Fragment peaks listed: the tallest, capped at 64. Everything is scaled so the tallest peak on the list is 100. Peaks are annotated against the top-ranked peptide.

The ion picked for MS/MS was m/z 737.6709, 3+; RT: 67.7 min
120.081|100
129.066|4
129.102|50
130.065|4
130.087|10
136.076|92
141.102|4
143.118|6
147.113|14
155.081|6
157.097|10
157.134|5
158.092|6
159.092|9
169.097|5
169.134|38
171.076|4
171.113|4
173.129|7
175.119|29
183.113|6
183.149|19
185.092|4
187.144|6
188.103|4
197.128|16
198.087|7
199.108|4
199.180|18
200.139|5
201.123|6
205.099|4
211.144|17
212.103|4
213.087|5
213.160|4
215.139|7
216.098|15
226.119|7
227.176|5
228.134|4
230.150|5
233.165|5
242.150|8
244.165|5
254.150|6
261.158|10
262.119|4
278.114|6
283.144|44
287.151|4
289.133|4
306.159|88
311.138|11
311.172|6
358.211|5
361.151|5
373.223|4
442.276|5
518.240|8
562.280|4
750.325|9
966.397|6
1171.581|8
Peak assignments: y1 +R 175.119, y2 +M 306.159, y4 +PD 518.240, y6 +TM 750.325, y8 +TD 966.397, b2 +FY 311.138, y1-NH3 158.092, y2-NH3 289.133, a2 283.144, VG-CO internal 129.102, VG internal 157.097, PD-CO internal 185.092, TL-CO internal 187.144, NT-CO internal 188.103, TL-H2O internal 197.128, NT-H2O internal 198.087, QV-CO internal 200.139, PD internal 213.087, TL internal 215.139, NT internal 216.098, QV internal 228.134, LQ internal 242.150, YN internal 278.114, immonium F 120.081, immonium Y 136.076
Sequence: FYNTLQVGNAHTDTMPDMR, 90%
Modified residues: none
Matched intensity: 65%
Bonds covered: 6 of 18
From protein: Plastocyanin-like domain-containing protein (NIDE3937, D8P7X5)
Location: 543-561
Order not shown by the fragments: F1-Y2, N3-H11, T12-D13, T14-M15, P16-D17

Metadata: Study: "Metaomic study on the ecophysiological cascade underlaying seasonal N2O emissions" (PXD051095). Recorded for this sample: organism: wastewater treatment plant microbial community; extract: total protein, tryptic peptides. Peptides were generated by digestion with trypsin. The peptide ions were fragmented by HCD; the mass spectrometer was Q Exactive Plus.